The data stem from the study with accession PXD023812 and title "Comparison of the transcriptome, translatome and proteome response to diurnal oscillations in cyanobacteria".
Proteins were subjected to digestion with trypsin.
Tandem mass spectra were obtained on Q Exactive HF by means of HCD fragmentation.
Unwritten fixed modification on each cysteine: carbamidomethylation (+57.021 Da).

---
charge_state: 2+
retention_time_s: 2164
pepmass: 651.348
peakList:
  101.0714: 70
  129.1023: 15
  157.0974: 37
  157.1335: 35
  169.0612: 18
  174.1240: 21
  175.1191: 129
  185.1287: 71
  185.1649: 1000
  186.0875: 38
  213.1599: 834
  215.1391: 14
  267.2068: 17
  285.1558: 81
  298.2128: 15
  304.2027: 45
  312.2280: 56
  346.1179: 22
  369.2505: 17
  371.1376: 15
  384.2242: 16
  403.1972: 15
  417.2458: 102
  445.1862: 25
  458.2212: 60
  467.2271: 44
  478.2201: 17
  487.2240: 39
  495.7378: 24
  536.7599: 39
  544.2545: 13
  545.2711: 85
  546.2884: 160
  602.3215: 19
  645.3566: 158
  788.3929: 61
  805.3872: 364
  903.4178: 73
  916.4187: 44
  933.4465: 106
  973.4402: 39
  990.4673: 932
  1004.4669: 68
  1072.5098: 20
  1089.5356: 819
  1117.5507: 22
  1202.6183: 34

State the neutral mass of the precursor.
Applying (m/z − 1.00728) × 2 yields 1300.681 Da.

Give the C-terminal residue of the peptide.
R, that is, arginine.

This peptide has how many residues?
The peptide is 11 residues long.

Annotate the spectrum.
175.1191 -> y1 +R, 417.2458 -> y3 +LE, 546.2884 -> y4 +E, 645.3566 -> y5 +V, 805.3872 -> y6 +C, 403.1972 -> y6++, 933.4465 -> y7 +Q, 467.2271 -> y7++, 990.4673 -> y8 +G, 495.7378 -> y8++, 1089.5356 -> y9 +V, 545.2711 -> y9++, 1202.6183 -> y10 +I, 213.1599 -> b2 +VI, 312.2280 -> b3 +V, 369.2505 -> b4 +G, 916.4187 -> y7-NH3, 458.2212 -> y7-H2O++, 973.4402 -> y8-NH3, 487.2240 -> y8-NH3++, 1072.5098 -> y9-NH3, 536.7599 -> y9-NH3++, 185.1649 -> a2, 129.1023 -> int. VG-CO, 157.0974 -> int. VG, 186.0875 -> int. GQ, 285.1558 -> int. VGQ, 346.1179 -> int. GQC, 445.1862 -> int. VGQC, 101.0714 -> imm(Q)

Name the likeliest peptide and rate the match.
VIVGQCVELER
ID confidence: firm